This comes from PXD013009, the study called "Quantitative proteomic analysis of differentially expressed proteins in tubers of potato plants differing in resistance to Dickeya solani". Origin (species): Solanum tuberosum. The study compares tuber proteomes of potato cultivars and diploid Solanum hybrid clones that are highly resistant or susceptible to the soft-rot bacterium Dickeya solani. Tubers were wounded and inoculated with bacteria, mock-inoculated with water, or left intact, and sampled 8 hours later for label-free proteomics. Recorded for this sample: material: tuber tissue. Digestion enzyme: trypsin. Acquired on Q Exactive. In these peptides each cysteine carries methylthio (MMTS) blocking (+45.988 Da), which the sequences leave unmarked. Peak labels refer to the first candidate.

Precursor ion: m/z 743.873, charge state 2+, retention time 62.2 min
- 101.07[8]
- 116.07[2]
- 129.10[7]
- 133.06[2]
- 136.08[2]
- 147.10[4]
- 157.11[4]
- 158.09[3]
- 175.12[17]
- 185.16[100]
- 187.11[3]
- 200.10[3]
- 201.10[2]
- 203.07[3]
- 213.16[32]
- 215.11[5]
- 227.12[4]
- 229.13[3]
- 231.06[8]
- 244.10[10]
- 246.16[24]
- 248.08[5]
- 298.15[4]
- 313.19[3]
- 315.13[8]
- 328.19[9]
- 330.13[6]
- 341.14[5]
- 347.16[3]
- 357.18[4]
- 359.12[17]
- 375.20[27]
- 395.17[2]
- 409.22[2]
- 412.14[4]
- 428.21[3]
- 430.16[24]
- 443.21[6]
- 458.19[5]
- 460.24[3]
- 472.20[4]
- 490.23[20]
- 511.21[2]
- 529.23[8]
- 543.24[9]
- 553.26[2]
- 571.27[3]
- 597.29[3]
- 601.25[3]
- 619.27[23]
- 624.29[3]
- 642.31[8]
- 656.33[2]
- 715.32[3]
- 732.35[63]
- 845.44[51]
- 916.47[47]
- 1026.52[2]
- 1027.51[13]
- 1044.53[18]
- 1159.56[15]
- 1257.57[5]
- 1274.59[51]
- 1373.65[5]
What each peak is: 175.12 = y1 +R, 246.16 = y2 +A, 375.20 = y3 +E, 490.23 = y4 +D, 619.27 = y5 +E, 732.35 = y6 +L, 845.44 = y7 +I, 916.47 = y8 +A, 1044.53 = y9 +Q, 1159.56 = y10 +D, 1274.59 = y11 +D, 1373.65 = y12 +V, 213.16 = b2 +IV, 328.19 = b3 +D, 443.21 = b4 +D, 571.27 = b5 +Q, 642.31 = b6 +A, 158.09 = y1-NH3, 229.13 = y2-NH3, 601.25 = y5-H2O, 715.32 = y6-NH3, 1026.52 = y9-H2O, 1027.51 = y9-NH3, 1257.57 = y11-NH3, 553.26 = b5-H2O, 624.29 = b6-H2O, 185.16 = a2, 200.10 = int. QA, 203.07 = int. DD-CO, 231.06 = int. DD, 313.19 = int. QAI, 315.13 = int. DQA, 330.13 = int. VDD, 359.12 = int. DDQ, 428.21 = int. DQAI, 430.16 = int. DDQA, 458.19 = int. VDDQ
First choice: IVDDQAILEDEAR
ID confidence: 99%
Other contenders: nothing close
Mods: none; Calculated mass: 1485.7311 Da; Share of listed intensity explained: 85%; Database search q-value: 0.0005; Residues the ladder does not order: none